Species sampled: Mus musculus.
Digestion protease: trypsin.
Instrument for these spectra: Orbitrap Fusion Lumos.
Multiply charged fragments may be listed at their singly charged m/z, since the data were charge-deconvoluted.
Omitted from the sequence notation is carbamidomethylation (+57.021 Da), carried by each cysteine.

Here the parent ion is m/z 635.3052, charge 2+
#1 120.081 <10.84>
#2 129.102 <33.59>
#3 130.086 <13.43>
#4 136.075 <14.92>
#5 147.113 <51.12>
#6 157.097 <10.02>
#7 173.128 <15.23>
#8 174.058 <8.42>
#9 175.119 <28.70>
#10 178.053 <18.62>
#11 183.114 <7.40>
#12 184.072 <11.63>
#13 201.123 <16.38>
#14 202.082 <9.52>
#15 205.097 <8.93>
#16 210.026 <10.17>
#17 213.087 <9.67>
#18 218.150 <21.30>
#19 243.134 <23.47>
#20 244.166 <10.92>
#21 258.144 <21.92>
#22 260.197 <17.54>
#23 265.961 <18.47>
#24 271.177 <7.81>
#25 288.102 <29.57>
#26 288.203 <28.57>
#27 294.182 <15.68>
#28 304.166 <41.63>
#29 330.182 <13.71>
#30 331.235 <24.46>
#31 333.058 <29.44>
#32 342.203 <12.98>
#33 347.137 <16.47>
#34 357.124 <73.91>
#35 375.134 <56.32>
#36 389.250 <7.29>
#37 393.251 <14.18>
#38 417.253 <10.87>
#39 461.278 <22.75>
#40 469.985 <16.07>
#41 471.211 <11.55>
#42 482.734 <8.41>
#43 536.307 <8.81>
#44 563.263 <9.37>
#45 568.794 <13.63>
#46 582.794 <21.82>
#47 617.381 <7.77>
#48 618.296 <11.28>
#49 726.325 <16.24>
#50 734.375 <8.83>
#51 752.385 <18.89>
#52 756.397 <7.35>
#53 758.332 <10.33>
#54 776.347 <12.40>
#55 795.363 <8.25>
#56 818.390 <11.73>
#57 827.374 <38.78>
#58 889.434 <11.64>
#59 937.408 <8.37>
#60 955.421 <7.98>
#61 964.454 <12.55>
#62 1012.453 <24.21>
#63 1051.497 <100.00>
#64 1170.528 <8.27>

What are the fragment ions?
175.119 [y1], 288.203 [y2], 563.263 [y4], 726.325 [y5], 827.374 [y6], 955.421 [y7], 1012.453 [y8], 1170.528 [y10], 157.097 [b2], 258.144 [b3], 271.177 [y2-17], 129.102 [a2], 136.075 [immonium Y]

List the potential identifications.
{"VGTGQTYCDLR": "90%"}

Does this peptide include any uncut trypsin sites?
It has none.

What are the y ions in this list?
y1, y2, y4, y5, y6, y7, y8 and y10.

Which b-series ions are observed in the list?
b2 and b3.